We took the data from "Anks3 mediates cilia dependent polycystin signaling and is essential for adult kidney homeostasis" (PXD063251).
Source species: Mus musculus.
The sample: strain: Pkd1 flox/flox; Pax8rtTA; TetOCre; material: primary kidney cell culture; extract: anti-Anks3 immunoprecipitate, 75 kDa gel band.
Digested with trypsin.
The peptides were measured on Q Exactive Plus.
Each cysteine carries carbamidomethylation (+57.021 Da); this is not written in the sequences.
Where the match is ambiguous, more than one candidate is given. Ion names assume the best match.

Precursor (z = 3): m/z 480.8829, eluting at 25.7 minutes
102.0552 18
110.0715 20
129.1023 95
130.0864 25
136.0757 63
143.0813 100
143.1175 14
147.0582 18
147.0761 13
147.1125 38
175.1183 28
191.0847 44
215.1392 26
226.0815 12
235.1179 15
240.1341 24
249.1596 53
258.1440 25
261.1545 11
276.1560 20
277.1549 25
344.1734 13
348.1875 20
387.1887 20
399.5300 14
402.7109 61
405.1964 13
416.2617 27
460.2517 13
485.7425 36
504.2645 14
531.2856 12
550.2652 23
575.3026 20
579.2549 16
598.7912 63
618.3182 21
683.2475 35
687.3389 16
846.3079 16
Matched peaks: y1 +K 147.1125, y2 +E 276.1560, y3 +E 405.1964, y4 +V 504.2645, y5 +A 575.3026, y1-H2O 129.1023, y1-NH3 130.0864, y2-H2O 258.1440, y3-H2O 387.1887, a2 191.0847, immonium E 102.0552
Matches:
* SMEKENM[Oxidation]AVEEK | 0.70
* SM[Oxidation]EKENMAVEEK | 0.20
Protein's organism: Mus musculus | Precursor neutral mass: 1439.627 Da